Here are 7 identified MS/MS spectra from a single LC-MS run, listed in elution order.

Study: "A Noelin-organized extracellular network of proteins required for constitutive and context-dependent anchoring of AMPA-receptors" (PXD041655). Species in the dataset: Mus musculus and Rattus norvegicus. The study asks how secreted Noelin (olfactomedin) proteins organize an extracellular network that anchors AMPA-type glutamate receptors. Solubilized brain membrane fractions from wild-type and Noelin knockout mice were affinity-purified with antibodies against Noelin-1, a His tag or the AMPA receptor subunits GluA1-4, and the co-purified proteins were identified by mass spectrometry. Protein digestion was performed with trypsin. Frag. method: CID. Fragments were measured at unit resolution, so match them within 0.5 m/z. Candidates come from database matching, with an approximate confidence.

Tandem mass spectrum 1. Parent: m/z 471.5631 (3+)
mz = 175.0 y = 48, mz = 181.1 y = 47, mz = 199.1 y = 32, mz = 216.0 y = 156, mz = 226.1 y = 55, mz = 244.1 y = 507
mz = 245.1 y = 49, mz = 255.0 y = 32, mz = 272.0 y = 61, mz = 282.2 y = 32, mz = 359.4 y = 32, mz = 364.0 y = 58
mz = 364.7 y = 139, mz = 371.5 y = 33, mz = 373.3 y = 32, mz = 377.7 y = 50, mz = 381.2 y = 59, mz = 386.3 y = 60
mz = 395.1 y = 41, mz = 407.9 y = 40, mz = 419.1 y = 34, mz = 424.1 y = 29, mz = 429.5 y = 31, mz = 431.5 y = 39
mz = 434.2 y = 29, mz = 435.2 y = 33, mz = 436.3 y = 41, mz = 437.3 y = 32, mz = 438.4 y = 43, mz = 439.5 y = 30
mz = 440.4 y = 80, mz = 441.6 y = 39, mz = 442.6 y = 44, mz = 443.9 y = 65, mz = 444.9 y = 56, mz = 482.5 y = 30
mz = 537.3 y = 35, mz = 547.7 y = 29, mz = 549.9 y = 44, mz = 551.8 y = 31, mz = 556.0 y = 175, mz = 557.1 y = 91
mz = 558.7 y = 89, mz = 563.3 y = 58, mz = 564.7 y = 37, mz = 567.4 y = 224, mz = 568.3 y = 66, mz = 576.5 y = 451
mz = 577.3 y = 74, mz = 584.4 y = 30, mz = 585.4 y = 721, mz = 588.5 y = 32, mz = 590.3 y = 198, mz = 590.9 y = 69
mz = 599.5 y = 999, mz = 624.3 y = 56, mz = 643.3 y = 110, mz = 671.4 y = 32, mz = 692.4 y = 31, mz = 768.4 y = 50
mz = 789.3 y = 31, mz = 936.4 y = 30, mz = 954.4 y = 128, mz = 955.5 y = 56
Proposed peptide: SQSFTHTPPADPK - 0.99
Chemical formula: C62H93N17O21
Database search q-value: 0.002
Peak identities:
mz,ion
599.5,y11++
585.4,b11++
244.1,y2
576.5,b11-H2O++
590.3,y11-H2O++
556.0,y10++
216.0,b2
624.3,y6
789.3,b7

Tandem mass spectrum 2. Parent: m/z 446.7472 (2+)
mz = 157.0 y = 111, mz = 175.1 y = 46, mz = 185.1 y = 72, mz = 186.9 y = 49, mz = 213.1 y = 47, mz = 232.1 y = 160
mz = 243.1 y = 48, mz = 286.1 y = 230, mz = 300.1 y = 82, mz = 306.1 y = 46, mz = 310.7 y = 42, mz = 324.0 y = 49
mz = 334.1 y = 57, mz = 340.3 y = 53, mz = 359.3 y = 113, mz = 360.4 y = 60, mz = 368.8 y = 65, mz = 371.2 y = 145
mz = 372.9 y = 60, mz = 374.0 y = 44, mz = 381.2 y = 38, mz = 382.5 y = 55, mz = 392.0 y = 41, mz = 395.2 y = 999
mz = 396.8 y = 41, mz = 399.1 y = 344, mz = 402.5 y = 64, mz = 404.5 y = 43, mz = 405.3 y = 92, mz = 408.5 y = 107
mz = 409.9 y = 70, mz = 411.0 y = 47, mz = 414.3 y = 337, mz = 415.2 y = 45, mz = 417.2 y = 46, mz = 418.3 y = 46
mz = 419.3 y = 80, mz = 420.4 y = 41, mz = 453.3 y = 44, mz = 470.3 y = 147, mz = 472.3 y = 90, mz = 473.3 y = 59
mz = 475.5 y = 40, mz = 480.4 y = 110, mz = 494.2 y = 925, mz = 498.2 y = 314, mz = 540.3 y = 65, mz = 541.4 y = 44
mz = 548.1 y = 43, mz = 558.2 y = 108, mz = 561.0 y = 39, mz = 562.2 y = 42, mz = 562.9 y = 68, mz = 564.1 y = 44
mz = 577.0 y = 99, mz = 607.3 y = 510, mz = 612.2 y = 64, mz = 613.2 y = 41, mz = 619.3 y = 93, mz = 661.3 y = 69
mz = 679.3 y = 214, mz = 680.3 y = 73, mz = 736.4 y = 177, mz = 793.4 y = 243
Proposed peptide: EGVLYVGR - 0.90 / EGVLVYGR - 0.05
Chemical formula: C40H65N11O12
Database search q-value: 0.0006
Peak identities (first sequence):
mz,ion
494.2,y4
607.3,y5
399.1,b4
286.1,b3
232.1,y2
371.2,a4
157.0,y1-H2O
661.3,b6
186.9,b2
175.1,y1
562.2,b5
381.2,b4-H2O

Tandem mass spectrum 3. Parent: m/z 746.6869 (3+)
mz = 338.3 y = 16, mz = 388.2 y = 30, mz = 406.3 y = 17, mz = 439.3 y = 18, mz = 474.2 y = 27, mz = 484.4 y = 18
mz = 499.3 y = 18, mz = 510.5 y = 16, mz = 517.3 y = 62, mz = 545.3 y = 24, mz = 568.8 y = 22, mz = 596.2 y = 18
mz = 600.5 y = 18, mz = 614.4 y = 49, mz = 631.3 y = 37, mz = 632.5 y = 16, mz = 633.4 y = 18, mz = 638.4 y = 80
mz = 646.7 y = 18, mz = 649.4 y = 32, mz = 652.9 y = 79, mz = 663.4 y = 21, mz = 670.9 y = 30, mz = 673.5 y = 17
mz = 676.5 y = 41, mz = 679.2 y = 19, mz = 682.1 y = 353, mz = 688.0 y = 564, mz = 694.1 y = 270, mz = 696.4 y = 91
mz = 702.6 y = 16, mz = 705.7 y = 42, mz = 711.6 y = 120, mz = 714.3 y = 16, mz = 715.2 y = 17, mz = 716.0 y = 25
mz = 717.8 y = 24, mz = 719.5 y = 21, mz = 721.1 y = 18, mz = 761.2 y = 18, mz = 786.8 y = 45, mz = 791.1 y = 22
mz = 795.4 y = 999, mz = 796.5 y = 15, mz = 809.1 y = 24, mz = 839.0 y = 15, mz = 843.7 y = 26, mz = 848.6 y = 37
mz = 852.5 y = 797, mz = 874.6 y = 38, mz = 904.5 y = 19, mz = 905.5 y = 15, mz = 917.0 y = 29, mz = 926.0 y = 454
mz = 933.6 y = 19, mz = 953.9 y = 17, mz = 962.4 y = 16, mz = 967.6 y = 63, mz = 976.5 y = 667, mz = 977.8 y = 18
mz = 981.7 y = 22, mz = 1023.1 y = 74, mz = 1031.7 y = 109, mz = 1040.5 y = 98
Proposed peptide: SAQTFNPTSSQNTHNLATYR - 0.99
Chemical formula: C94H144N30O34
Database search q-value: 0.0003
Peak identities:
mz,ion
795.4,y14++
852.5,y15++
976.5,y17++
926.0,y16++
694.1,y18+++
711.6,y19-H2O+++
1031.7,y18-H2O++
1040.5,y18++
696.4,y12++
652.9,y11++
517.3,b5-H2O
874.6,y7
631.3,b6-H2O
649.4,b6
388.2,b4
545.3,y9++
632.5,b6-H2O isotope

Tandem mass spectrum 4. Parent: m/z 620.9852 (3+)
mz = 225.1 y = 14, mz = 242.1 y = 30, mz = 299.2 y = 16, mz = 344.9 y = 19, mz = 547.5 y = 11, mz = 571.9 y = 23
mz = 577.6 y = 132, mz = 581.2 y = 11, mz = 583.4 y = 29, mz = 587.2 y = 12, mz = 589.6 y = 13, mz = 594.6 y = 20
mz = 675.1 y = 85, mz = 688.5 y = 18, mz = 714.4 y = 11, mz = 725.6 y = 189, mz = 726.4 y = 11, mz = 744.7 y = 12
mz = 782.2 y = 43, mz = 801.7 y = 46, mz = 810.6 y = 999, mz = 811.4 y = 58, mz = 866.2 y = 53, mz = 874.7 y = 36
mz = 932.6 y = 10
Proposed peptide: IQGLTGNVQFDHYGRR - 0.90
Chemical formula: C81H125N27O24
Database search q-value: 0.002
Peak identities:
mz,ion
810.6,y14++
725.6,y12++
675.1,y11++
801.7,y14-H2O++
782.2,y13++
874.7,y15++
242.1,b2
583.4,y15+++

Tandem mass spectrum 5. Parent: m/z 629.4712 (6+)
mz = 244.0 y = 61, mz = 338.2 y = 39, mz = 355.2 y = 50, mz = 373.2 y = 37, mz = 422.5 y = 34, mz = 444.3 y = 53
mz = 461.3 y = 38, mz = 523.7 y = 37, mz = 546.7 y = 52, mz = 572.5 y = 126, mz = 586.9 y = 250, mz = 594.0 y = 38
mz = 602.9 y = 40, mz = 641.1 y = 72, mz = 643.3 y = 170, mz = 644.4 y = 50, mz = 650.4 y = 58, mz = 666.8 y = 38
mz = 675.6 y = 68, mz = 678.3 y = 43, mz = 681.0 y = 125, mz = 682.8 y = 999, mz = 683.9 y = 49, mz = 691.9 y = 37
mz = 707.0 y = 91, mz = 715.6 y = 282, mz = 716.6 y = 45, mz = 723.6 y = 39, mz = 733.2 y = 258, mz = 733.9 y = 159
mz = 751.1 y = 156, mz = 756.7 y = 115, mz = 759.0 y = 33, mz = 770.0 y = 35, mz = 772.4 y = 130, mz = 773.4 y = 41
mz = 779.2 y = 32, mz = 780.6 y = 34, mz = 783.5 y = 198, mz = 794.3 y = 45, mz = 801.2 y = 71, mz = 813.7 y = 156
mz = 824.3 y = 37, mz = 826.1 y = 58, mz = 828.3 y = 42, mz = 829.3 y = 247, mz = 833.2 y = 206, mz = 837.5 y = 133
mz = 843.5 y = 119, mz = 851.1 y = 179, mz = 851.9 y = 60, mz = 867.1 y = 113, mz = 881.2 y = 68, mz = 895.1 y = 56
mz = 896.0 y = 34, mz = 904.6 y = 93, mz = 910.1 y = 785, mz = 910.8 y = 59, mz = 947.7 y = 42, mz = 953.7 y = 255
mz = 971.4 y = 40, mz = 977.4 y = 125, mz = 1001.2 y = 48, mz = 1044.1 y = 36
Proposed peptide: FAAPAQPEEERRPRPHDEELEIEMAAEAQAEPK - 0.90
Chemical formula: C161H251N47O56S
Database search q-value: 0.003
Peak identities:
mz,ion
682.8,b12-H2O++
910.1,b23+++
953.7,b24+++
829.3,b21+++
643.3,y6
772.4,y7
572.5,y5
977.4,b25+++
681.0,y18+++
843.5,y8
867.1,b15++ or b22+++
444.3,y4
355.2,y3-H2O
773.4,y7 isotope
373.2,y3

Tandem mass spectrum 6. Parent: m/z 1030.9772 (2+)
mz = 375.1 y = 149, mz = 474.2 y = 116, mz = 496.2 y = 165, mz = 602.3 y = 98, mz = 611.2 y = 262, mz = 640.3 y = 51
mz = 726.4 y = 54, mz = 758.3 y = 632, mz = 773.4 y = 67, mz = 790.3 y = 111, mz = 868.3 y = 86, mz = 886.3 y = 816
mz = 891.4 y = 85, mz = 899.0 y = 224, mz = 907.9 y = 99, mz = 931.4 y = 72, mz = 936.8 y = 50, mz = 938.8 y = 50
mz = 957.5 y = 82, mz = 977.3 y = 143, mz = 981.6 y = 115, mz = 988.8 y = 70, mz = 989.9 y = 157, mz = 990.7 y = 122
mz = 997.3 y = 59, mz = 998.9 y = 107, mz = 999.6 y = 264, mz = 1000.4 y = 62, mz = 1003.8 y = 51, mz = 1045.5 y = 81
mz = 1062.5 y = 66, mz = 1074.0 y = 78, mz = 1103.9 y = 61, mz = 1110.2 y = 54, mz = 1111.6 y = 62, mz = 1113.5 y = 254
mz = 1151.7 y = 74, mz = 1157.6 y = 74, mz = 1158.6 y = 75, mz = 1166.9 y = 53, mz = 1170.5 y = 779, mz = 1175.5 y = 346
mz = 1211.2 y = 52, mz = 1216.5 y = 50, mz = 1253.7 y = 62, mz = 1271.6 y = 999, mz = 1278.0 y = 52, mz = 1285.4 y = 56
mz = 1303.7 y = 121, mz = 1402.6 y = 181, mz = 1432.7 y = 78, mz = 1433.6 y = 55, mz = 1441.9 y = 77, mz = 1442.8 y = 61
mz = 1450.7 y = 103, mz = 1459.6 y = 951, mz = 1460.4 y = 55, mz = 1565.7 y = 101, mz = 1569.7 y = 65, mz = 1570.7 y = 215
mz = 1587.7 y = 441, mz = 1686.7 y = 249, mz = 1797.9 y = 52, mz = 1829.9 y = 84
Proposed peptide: M(+15.99)VQVQGMTGNIQFDTYGR - 0.99
Chemical formula: C87H137N25O29S2
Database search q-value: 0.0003
Peak identities:
mz,ion
1271.6,y11
1459.6,y13
886.3,y7
1170.5,y10
758.3,y6
1587.7,y14
1175.5,b11
999.6,y8
611.2,y5
1113.5,y9
1686.7,y15
899.0,y16-H2O++
1570.7,y14-NH3
1402.6,y12
496.2,y4
375.1,b3
1303.7,b12
474.2,b4
790.3,b7
1450.7,b13
1565.7,b14
907.9,y16++
602.3,b5
868.3,y7-H2O
891.4,b8
1829.9,b16
957.5,y17++
1045.5,b10-NH3
1432.7,b13-H2O
1158.6,b11-NH3
1157.6,b11-H2O
931.4,b9-NH3
773.4,b7-NH3
1062.5,b10
1569.7,y14-H2O
1000.4,y8 isotope
1285.4,b12-H2O
1797.9,y16-NH3

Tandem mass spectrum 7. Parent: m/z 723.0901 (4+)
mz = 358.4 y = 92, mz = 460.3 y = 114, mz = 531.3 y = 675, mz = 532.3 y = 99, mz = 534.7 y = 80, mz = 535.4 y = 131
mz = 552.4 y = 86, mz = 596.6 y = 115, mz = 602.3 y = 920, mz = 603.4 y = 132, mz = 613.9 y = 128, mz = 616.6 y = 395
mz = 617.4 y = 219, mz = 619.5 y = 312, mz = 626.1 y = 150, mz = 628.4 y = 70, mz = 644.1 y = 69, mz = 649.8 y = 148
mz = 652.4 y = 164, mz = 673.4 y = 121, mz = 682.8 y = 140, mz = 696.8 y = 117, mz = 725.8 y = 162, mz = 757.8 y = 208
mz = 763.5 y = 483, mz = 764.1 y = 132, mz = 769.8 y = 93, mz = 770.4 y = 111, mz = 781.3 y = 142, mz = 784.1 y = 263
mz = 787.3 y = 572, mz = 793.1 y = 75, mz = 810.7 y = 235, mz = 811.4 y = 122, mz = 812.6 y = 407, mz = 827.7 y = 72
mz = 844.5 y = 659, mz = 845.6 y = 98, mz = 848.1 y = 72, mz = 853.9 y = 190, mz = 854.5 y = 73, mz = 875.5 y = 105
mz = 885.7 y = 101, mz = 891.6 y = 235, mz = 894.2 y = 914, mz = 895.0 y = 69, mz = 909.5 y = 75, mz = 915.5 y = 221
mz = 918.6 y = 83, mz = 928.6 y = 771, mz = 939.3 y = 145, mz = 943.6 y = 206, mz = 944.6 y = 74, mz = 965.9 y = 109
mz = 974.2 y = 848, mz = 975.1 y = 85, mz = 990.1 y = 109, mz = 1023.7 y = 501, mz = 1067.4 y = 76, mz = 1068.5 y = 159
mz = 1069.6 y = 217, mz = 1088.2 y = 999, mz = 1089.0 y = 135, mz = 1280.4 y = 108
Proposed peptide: KNANQFEGNDRYEGYC(+57.02)VELAAEIAK - 0.99
Chemical formula: C124H189N35O43S
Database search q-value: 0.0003
Peak identities:
mz,ion
1088.2,b18++
602.3,y6
894.2,b15++
974.2,b16++
531.3,y5
844.5,y8
787.3,b20+++
1023.7,b17++
763.5,b19+++
812.6,b14++
784.1,b13++
891.6,b23+++
943.6,y9
725.8,b18+++
649.8,b16+++
682.8,b17+++
603.4,y6 isotope
596.6,b15+++
460.3,y4
1280.4,b22++
532.3,y5 isotope
845.6,y8 isotope
358.4,y7++
552.4,y10++
944.6,y9 isotope